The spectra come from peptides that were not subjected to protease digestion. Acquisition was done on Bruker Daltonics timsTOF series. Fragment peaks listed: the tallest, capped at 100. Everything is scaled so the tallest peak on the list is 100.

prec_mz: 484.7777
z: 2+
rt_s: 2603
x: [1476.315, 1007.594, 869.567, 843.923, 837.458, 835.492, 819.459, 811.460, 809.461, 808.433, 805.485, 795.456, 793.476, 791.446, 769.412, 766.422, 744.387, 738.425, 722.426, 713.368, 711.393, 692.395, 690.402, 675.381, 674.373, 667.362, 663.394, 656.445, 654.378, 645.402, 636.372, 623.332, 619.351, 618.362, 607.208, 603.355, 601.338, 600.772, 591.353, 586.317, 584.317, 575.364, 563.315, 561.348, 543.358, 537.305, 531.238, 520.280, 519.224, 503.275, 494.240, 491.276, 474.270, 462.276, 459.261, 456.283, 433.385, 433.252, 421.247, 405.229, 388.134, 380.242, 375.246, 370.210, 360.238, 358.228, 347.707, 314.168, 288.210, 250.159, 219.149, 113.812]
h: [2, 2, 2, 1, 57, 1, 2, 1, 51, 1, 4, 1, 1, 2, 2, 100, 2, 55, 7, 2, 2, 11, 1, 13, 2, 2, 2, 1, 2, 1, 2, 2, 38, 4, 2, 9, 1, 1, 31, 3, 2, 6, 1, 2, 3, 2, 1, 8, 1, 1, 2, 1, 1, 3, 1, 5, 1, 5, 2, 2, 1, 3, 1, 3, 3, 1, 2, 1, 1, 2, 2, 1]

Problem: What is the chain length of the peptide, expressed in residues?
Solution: Peptide length = 8 residues.

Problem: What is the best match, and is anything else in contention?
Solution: {"YLRSVFAL": "firm"}

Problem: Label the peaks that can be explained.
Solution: b6 (766.42); b7 (837.46); a6 (738.43); a7 (809.46); b5 (619.35); a5 (591.35); y6-NH3 (675.38); y6 (692.40); b4 (520.28); b3 (433.25); internal LRSV (456.28); y7 (805.49); b7-H2O (819.46); b5-H2O (601.34)

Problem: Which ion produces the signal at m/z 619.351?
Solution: Peak m/z 619.351 -> b5: the first 5 residues (YLRSV), charge 1+.

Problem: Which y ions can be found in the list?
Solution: y6 and y7.

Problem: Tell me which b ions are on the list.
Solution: b3, b4, b5, b6 and b7.